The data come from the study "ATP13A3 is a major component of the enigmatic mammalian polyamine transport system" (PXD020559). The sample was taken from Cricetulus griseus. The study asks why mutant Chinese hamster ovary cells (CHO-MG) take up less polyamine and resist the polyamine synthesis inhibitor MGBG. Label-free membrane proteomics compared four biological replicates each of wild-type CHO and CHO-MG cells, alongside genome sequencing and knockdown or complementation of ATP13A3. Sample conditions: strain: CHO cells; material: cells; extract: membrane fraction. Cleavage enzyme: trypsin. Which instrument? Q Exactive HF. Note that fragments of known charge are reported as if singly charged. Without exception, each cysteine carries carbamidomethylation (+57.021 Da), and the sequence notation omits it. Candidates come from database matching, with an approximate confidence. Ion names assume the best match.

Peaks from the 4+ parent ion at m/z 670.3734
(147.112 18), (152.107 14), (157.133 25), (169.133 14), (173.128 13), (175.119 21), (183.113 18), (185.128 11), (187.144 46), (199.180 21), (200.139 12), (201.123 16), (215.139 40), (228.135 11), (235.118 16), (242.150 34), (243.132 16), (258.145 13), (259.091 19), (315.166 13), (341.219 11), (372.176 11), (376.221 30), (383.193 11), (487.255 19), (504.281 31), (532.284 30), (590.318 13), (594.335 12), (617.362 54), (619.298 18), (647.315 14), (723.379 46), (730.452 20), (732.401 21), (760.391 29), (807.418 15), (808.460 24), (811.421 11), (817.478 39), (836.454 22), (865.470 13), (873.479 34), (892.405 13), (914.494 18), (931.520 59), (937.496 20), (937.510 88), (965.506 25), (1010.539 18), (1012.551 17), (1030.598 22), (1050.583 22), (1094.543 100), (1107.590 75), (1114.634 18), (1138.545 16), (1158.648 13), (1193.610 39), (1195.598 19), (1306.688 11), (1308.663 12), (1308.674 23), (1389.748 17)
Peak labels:
y1: 147.11
a2: 187.14
b2: 215.14
y2-NH3: 258.15
internal NSL: 315.17
internal VLQ: 341.22
internal ELE: 372.18
y3: 376.22
y4-NH3: 487.26
y4: 504.28
b11++: 590.32
internal PRPTAA: 594.34
y5: 617.36
y6: 730.45
b8: 808.46
y7: 817.48
b16-H2O++: 865.47
y8-NH3: 914.49
y8: 931.52
b9: 937.51
y9: 1030.60
b10: 1050.58
y10: 1158.65
b12: 1308.67
b13-H2O: 1389.75
Match: LTPRPTAAELEEVLQVNSLIQTQK
Conf.: 99%
Monoisotopic mass: 2677.4650 Da | Intensity explained: 43% | Bonds covered: 15 of 23 | Protein match: Extended synaptotagmin-1 (Esyt1, A0A8C2MCB3) | Location: 756-779 | Species: Cricetulus griseus